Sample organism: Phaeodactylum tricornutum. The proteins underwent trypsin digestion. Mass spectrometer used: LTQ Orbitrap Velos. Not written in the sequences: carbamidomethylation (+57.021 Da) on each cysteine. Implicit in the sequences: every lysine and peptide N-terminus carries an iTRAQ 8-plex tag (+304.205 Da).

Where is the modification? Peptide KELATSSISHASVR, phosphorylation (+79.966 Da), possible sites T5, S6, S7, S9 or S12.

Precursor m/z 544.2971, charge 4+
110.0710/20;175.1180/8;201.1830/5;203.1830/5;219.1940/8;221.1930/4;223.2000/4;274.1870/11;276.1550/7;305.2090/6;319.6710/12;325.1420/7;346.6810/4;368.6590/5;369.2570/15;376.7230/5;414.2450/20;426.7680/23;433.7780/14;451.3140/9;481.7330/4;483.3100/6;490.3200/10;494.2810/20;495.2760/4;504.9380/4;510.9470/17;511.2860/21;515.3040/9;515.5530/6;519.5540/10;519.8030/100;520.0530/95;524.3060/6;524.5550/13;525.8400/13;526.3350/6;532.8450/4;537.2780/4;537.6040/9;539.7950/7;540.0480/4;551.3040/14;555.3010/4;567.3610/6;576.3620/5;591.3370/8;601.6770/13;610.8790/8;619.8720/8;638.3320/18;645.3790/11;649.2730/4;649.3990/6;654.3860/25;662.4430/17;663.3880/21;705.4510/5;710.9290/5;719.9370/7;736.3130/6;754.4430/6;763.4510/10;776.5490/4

Compatible with y5^2 at 325.1420, y5 at 649.2730 and b9^2 at 763.4510: S12. Not compatible: S9. The evidence from y5^2 at 325.1420, b7^2 at 663.3880 and b9^2 at 763.4510 fits S12 and not S7. Compatible with b6^2 at 619.8720, b7^2 at 663.3880 and b9^2 at 763.4510: S12. Not compatible: S6. Modified at S12: KELATSSISHAS(ph)VR.

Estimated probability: 0.99
Ions assigned: 519.8030 p-H3PO4^4, 520.0530 p-H3PO4^4 iso1, 654.3860 b7-H2O^2, 663.3880 b7^2, 110.0710 imm. H, 414.2450 y4-H3PO4, 638.3320 y6-H3PO4, 369.2570 b1^2, 433.7780 b2^2, 551.3040 y5-H3PO4, 525.8400 b4^2, 319.6710 y6-H3PO4^2, 274.1870 y2, 490.3200 b3^2, 763.4510 b9^2, 175.1180 y1, 610.8790 b6-H2O^2, 619.8720 b6^2, 325.1420 y5^2, 276.1550 y5-H3PO4^2, 539.7950 p-H2O^4, 719.9370 b8^2, 736.3130 y6, 754.4430 b9-H2O^2, 305.2090 whole tag, 567.3610 b5-H2O^2, 576.3620 b5^2, 368.6590 y6^2, 710.9290 b8-H2O^2, 540.0480 p-NH3^4, 649.2730 y5